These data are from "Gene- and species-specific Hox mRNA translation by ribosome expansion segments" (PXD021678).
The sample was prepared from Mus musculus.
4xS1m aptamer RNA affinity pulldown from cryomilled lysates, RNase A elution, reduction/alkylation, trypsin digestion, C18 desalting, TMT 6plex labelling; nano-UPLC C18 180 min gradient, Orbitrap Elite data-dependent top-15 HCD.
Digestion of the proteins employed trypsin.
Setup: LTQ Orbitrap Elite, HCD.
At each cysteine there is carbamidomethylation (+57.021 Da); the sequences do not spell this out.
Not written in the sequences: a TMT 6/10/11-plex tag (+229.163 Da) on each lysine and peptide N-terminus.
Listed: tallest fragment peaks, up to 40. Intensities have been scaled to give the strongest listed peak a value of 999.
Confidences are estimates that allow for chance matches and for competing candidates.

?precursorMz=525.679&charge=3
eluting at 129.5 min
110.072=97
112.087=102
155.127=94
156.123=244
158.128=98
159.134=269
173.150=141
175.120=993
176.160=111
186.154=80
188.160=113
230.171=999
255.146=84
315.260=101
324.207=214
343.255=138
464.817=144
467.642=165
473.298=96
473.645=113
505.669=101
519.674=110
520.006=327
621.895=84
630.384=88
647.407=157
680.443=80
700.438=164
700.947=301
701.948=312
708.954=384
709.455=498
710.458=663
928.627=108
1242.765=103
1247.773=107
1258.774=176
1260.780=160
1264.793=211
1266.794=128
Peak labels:
* 112.087 = imm. R-NH3
* 175.120 = y1+
* 230.171 = intact tag
* 315.260 = a1+
* 324.207 = y3++
* 343.255 = b1+
* 464.817 = b4++
* 519.674 = precursor-H2O+++
* 520.006 = precursor-NH3+++
* 630.384 = y3-NH3+
* 647.407 = y3+
* 928.627 = b4+
Interpretation: LKLDKDR [strong]
Formula: C62[13C]12H130N15[15N]3O18
Calculated monoisotopic mass: 1574.0124 Da
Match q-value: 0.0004
Observed mass: 1574.015 Da
Residues the ladder does not order: K2-D4, K5-D6